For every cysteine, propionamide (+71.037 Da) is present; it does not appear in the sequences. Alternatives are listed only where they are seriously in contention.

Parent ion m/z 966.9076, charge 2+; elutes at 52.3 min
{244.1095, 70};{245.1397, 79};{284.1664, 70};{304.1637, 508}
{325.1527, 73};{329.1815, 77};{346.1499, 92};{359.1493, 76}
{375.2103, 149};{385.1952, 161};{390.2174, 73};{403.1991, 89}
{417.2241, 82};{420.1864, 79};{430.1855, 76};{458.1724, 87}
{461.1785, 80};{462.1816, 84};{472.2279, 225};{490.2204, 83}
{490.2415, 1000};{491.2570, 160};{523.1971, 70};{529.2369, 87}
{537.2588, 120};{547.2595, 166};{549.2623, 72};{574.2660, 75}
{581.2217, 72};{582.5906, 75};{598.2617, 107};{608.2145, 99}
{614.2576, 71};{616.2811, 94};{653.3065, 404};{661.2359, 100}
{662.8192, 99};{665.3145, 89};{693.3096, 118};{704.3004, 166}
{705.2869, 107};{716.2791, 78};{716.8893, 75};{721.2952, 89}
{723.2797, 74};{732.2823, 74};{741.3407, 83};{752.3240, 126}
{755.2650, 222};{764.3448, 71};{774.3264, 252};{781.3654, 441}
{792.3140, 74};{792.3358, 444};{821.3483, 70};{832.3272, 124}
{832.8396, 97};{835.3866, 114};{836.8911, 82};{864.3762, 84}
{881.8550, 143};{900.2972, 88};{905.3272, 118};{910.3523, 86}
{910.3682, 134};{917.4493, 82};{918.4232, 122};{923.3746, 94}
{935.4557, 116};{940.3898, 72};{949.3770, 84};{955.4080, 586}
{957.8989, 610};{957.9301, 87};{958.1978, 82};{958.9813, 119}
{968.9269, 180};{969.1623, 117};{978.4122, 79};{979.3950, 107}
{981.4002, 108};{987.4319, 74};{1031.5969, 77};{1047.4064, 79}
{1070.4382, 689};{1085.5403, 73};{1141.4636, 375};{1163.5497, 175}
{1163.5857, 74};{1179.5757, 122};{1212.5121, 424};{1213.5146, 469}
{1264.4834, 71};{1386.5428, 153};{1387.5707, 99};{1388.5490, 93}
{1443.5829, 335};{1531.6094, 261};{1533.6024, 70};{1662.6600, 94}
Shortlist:
1. LGTMSGCAADCQYWER: almost certain
PTMs: only the fixed ones
Elemental formula: C80H121N23O27S3
Theoretical neutral mass: 1931.7964 Da
Matched intensity: 52%
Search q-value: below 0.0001
Protein: Proteasome subunit beta type-8 (PSMB8, P28062)
Taxon: Homo sapiens
Measured neutral mass: 1931.801 Da
Peptide ends: one end was not made by the enzyme
Order taken from the database: T3-M4, E15-R16
What each peak is: 304.16 y2, 385.20 b4-H2O, 403.20 b4, 472.23 b5-H2O, 490.24 b5, 529.24 b6-H2O, 547.26 b6, 653.31 y4, 693.31 a7, 721.30 b7, 764.34 y5-NH3, 774.33 b8-H2O, 781.37 y5, 792.34 b8, 881.86 y14++, 910.37 y15++, 955.41 y6, 957.90 precursor-H2O++, 978.41 b10, 1070.44 y7, 1141.46 y8, 1212.51 y9, 1213.51 y9 isotope, 1386.54 y10, 1443.58 b13

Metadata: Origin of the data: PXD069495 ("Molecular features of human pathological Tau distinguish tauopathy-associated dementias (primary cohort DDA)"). The sample was prepared from Homo sapiens. Sample details: material: cerebral cortex; clinical group: Alzheimer disease; extract: sarkosyl-insoluble fraction. The digest was prepared with trypsin. Recorded on timsTOF Pro.